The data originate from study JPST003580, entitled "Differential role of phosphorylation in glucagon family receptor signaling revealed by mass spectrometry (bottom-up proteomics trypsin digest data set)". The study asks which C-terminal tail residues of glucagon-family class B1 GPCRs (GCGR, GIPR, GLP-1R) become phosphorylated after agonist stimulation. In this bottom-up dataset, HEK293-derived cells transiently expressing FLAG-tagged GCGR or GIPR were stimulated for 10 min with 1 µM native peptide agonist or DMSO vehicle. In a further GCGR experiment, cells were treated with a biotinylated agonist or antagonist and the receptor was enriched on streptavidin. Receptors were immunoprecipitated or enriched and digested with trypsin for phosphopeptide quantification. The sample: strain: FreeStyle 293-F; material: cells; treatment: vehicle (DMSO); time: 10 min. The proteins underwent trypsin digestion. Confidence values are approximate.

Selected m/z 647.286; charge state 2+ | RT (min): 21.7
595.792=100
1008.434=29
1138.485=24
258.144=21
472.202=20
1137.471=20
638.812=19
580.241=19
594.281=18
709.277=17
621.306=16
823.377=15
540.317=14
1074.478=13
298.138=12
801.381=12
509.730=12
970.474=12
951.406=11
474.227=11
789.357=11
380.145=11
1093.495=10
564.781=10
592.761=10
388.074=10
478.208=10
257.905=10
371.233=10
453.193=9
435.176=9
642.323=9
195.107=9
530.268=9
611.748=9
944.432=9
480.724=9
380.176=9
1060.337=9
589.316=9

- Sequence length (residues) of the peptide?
  10 residues in total.

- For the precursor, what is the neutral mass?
  Neutral mass = 2 × (m/z − 1.00728) = 1292.557 Da.

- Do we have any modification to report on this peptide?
  Yes, this peptide has carbamidomethylation on the N-terminus and oxidation on M8.

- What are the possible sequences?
  [Carbamidomethyl]-VEGELEEM[Oxidation]ER
Chance of being right: 0.90
Also possible: nothing close

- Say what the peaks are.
  258.144 is a2+ | 472.202 is b4+ | 580.241 is y4+ | 709.277 is y5+ | 944.432 is y8-CH4SO+ | 951.406 is y7+ | 1008.434 is y8+ | 1137.471 is y9+